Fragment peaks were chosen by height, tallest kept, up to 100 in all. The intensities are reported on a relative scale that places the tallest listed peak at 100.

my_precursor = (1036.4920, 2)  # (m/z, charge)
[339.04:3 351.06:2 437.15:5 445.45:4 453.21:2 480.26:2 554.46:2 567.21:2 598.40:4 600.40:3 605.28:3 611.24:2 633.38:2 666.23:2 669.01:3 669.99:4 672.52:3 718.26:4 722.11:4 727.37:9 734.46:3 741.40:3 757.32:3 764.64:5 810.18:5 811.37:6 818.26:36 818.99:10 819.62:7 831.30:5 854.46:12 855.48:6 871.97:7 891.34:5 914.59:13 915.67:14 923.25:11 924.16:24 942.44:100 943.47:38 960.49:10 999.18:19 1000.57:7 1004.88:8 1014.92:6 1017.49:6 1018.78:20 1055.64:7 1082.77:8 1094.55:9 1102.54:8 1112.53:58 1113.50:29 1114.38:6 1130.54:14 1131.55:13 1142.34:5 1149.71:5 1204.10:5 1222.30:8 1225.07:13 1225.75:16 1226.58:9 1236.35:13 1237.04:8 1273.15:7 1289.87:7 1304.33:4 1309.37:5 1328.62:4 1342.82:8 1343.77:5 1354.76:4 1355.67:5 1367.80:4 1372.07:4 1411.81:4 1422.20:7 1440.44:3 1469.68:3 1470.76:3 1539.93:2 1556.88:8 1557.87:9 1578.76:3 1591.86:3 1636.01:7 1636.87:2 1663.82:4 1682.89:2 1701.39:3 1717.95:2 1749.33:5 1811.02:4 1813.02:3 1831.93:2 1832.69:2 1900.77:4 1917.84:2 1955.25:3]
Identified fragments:
727.37  y6
942.44  y8
1055.64  y9
1112.53  y10
1225.75  y11
1354.76  y12
1469.68  y13
1556.88  y14
871.97  y16(2+)
915.67  y17(2+)
718.26  b7
960.49  b9
1017.49  b10
1130.54  b11
1717.95  b16
1917.84  b18
1094.55  y10-H2O
1328.62  b13-NH3
1900.77  b18-NH3
1102.54  a11
943.47  y8 M+1
1113.50  y10 M+1
1226.58  y11 M+1
1470.76  y13 M+1
1557.87  y14 M+1
Likeliest peptide: ELSGESDELGISQDEQLSK[Label:13C(6)15N(2)] [high, 99%]
Mods: a heavy SILAC label on K19 | Formula: C78[13C]6H138N20[15N]2O38 | From protein: SH3 domain-containing kinase-binding protein 1 (Sh3kbp1, Q8R550) | Species: Mus musculus | Measured neutral mass: 2070.969 Da

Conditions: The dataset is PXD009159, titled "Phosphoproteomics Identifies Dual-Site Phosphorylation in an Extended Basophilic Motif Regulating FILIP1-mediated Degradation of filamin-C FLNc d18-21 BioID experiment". Species: Mus musculus. The study asks which proteins lie close to the filamin-C (FLNc) Ig-like domains 18-21, including its unique insert, in contracting mouse myotubes, using quantitative BioID. SILAC-labelled C2 myotubes expressing BirA* alone, BirA*-FLNc d18-21 with biotin, or BirA*-FLNc d18-21 without biotin were mixed 1:1:1 before streptavidin pull-down. The sample: strain: C2; material: myotubes; treatment: electrical pulse stimulation 4 h; time: differentiation day 4; extract: streptavidin pull-down of biotinylated proteins; mixed conditions: BirA* control, BirA*-FLNc d18-21 with biotin, BirA*-FLNc d18-21 without biotin. Cleavage enzyme: trypsin. Mass spectrometer: LTQ Orbitrap Elite. Fragment masses are of low resolution, good to about 0.5 m/z.